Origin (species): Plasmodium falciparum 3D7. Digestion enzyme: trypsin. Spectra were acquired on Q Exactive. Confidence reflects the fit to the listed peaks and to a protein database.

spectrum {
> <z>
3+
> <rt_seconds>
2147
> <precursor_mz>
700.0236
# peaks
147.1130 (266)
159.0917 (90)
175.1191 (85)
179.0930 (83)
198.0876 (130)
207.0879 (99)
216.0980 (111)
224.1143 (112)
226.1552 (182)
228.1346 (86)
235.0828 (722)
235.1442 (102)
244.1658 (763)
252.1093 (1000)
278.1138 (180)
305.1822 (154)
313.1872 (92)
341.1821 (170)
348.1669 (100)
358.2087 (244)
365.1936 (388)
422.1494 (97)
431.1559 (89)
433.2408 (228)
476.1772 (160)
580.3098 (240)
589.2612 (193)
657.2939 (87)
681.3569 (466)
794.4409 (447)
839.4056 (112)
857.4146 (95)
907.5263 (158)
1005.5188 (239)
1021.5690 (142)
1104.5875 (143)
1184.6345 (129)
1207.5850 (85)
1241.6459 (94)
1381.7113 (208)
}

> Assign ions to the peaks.
147.1130 → y1
244.1658 → y2
358.2087 → y3
1005.5188 → y8
1104.5875 → y9
1241.6459 → y10
252.1093 → b2
365.1936 → b3
657.2939 → b5
857.4146 → b7
1207.5850 → b10
226.1552 → y2-H2O
341.1821 → y3-NH3
235.0828 → b2-NH3
348.1669 → b3-NH3
839.4056 → b7-H2O
224.1143 → a2
228.1346 → internal LN
422.1494 → internal NFC(cam)

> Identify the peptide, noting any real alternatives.
NHIYELSHVNFC(cam)LLNPK (confidence 99%)

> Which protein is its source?
Rhoptry-associated protein 1 (C5HEV6), residues 448 to 464 (other genes whose proteins hold it: 34).

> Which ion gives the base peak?
For m/z 252.1093, the assignment is b2: the first 2 residues (NH), charge 1+.

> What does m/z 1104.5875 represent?
m/z: 1104.5875 | Ion: y9 | Description: the last 9 residues (VNFCLLNPK), charge 1+